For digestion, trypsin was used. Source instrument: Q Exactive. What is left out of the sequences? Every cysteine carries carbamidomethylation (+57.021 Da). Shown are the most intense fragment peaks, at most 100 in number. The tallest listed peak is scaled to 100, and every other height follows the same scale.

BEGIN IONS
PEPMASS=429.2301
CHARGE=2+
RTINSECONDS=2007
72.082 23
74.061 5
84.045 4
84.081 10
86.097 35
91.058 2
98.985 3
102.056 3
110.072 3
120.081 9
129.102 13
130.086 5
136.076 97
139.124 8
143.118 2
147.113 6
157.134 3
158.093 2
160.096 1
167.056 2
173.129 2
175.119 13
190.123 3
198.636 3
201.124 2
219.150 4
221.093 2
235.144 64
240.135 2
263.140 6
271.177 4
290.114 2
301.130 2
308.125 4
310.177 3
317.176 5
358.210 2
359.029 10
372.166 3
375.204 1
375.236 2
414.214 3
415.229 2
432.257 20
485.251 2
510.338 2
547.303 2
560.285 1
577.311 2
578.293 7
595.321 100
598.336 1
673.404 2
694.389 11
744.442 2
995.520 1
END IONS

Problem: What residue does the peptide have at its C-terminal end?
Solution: That is arginine (R).

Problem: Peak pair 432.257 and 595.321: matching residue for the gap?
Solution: The gap equals 163.064 and corresponds to tyrosine (Y), which has a residue mass of 163.063.

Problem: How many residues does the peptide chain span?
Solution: The peptide is 7 residues long.

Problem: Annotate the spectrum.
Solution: 175.119 [y1 +R] | 375.236 [y3 +SL] | 432.257 [y4 +G] | 595.321 [y5 +Y] | 694.389 [y6 +V] | 263.140 [b2 +YV] | 158.093 [y1-17] | 271.177 [y2-17] | 358.210 [y3-17] | 415.229 [y4-17] | 577.311 [y5-18] | 578.293 [y5-17] | 235.144 [a2] | 173.129 [int(SL-28)] | 201.124 [int(SL)] | 221.093 [int(YG)] | 290.114 [int(YGS-18)] | 308.125 [int(YGS)] | 72.082 [immonium V] | 86.097 [immonium L/I] | 136.076 [immonium Y]

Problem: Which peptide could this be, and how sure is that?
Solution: YVYGSLR, 0.99
Likely also present: LAYHLLK [z=2] - 147.113 [y1] | 485.251 [b4] | 510.338 [y4] | 598.336 [b5] | 673.404 [y5] | 744.442 [y6]